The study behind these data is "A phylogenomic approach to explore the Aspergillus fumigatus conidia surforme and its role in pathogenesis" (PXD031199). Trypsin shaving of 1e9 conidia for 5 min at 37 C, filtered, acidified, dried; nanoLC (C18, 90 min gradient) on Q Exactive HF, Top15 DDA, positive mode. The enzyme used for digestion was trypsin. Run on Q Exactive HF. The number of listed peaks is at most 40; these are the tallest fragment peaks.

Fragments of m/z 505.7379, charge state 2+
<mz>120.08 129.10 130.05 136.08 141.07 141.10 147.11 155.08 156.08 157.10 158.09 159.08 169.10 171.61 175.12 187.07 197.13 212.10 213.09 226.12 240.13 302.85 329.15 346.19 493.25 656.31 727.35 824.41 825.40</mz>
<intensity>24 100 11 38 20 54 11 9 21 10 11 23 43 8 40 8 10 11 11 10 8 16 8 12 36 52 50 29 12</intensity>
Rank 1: GEPAYFGNR (99%)
PTMs: none
Precursor error: -0.5 ppm
Backbone bonds with an ion: 6 of 8
Observed mass: 1009.461 Da
Termini: one end was not made by the enzyme
Order not fixed by the main ion series: G1-E2, G7-N8
Fragment annotation:
120.08  immonium F
136.08  immonium Y
141.10  internal-PA-CO
158.09  y1-NH3
159.08  a2
169.10  internal-PA
175.12  y1
187.07  b2
329.15  y3-NH3
346.19  y3
493.25  y4
656.31  y5
727.35  y6
824.41  y7